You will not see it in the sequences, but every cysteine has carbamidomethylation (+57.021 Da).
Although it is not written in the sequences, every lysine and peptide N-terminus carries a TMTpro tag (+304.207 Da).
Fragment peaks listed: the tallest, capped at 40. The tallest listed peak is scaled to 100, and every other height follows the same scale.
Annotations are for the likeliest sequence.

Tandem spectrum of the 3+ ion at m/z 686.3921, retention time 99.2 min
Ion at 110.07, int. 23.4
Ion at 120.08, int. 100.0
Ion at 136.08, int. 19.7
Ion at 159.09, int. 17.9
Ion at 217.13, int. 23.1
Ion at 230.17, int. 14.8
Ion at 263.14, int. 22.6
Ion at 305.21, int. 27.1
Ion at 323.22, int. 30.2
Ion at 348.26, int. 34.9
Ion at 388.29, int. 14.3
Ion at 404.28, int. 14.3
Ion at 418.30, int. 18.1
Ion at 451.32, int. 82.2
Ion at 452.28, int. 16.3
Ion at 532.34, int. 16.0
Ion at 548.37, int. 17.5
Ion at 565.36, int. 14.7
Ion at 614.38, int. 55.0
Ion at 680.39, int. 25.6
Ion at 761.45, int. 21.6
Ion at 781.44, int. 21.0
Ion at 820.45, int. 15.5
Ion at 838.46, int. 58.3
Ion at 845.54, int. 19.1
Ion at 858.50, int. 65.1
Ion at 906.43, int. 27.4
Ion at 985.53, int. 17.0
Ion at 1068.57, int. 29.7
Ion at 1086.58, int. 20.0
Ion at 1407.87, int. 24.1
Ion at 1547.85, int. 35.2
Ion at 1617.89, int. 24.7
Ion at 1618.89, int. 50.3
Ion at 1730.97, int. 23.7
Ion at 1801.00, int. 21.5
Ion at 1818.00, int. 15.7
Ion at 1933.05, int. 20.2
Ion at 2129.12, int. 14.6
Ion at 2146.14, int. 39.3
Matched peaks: 451.32 is y1; 614.38 is y2; 761.45 is y3; 858.50 is y4; 452.28 is b1; 565.36 is b2; 680.39 is b3; 781.44 is b4; 838.46 is b5; 985.53 is b6; 1086.58 is b7; 820.45 is b5-H2O; 1068.57 is b7-H2O; 120.08 is imm. F; 136.08 is imm. Y; 305.21 is intact tag
Candidate: FIDTGFTLPFYK (0.99)
Mods: only the fixed ones
Formula: C89[13C]14H151N15[15N]4O24
Theoretical neutral mass: 2056.1530 Da
Precursor mass error: +0.7 ppm
Matched intensity: 51%
Protein: E3 ubiquitin-protein ligase (Wwp2, A0ABK0LVG9)
Residues: 637-648
Species: Rattus norvegicus
Measured neutral mass: 2056.154 Da
Order taken from the database: none

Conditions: The material is from Rattus norvegicus. Conditions of this sample: material: hippocampus; time: aged (70 weeks old at start); tmt mix: ethanol gavage and water gavage rats; fraction: 22. Digestion: trypsin. MS instrument: Q Exactive HF.